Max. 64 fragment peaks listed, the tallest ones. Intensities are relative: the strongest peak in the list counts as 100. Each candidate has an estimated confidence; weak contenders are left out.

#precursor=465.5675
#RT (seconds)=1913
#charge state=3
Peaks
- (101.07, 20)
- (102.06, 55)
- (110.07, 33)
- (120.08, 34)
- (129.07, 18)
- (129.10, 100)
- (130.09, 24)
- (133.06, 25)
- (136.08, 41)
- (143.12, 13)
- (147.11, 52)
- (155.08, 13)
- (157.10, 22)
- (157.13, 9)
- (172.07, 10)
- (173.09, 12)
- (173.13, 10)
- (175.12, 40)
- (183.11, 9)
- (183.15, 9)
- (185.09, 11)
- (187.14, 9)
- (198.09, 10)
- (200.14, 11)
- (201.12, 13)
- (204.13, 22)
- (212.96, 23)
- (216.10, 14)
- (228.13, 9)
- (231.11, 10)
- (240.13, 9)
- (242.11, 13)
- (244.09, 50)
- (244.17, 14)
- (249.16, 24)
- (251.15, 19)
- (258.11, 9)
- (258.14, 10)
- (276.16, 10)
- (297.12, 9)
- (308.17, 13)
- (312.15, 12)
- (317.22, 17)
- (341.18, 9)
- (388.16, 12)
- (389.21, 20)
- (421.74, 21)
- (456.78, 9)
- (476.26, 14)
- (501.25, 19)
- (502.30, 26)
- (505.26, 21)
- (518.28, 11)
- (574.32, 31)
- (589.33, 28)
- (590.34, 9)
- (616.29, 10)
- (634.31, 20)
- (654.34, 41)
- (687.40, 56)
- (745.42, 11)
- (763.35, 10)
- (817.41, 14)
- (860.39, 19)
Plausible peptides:
  NGLHLPEETQEK	99%
Formula: C59H95N17O22 | Theoretical neutral mass: 1393.6838 Da | Mass error: -2.2 ppm | Bond coverage: 7 of 11 | Protein match: Thimet oligopeptidase (THOP1, Q1JPJ8) | Position in protein: 152-163 | Taxon: Bos taurus | Stretches of unproven order: N1-G2, L3-L5, T9-Q10
Ions assigned: 129.10 y1-H2O | 102.06 immonium E | 147.11 y1 | 110.07 immonium H | 130.09 y1-NH3 | 505.26 y4 | 101.07 immonium Q | 634.31 y5 | 860.39 y7 | 308.17 b6-NH3^2+ | 518.28 b5-NH3 | 258.14 y2-H2O | 172.07 b2 | 616.29 y5-H2O | 276.16 y2 | 763.35 y6

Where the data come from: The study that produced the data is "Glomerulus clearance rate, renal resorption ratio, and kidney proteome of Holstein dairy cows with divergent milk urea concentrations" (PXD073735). Sampled organism(s): Bos taurus. Experimental condition: strain: German Holstein; material: kidney cortex and medulla; medium: total mixed ration, 15% crude protein. The peptides result from digestion with trypsin. MS used: Q Exactive HF.